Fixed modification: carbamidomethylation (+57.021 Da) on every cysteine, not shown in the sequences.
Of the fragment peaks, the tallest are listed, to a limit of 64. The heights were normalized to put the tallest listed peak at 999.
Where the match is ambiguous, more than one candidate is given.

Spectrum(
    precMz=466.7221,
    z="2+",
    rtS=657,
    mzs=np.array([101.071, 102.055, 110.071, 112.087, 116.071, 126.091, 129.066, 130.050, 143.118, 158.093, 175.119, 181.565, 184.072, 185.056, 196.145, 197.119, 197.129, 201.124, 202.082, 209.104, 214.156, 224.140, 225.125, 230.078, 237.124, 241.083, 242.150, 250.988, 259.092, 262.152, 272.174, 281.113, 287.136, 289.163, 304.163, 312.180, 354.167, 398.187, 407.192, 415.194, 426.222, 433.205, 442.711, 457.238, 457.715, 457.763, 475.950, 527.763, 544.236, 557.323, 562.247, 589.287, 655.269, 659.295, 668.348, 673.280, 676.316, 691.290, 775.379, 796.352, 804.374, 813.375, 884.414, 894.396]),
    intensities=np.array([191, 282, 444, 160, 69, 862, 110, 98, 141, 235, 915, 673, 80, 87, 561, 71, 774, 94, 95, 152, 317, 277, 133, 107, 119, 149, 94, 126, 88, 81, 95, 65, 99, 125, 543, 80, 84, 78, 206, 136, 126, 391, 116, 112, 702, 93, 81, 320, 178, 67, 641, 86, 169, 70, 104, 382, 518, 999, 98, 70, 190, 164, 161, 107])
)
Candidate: QLEEEER
Reliability: fairly high, 85%
Could also be: QIEEEER (very low, 10%)
Mass alone cannot separate the I and L versions.
Mods: none
Chemical formula: C37H61N11O17
Calculated mass: 931.4247 Da
Precursor mass error: +5.3 ppm
Matched intensity: 48%
Bond coverage: 6 of 6
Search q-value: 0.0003
Peak annotations, taking the likeliest candidate:
- y5+, 691.290
- y1+, 175.119
- parent-H2O++, 457.715
- y4+, 562.247
- y2+, 304.163
- y3+, 433.205
- y5-H2O+, 673.280
- a2+, 214.156
- Imm-E, 102.055
- b2-H2O+, 224.140
- y1-NH3+, 158.093
- a1+, 101.071
- y6+, 804.374
- y4-H2O+, 544.236
- Imm-R-NH3, 112.087
- internal-EE-H2O, 241.083
- y3-H2O+, 415.194
- b2-NH3+, 225.125
- y2-NH3+, 287.136
- b2+, 242.150
- internal-EE, 259.092
- b3-NH3+, 354.167

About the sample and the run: The sample under study is from Saccharomyces cerevisiae. Experimental condition: material: cells; medium: medium lacking leucine and uracil. The digesting enzyme was trypsin. Precursors were fragmented using HCD; instrument: Orbitrap Eclipse.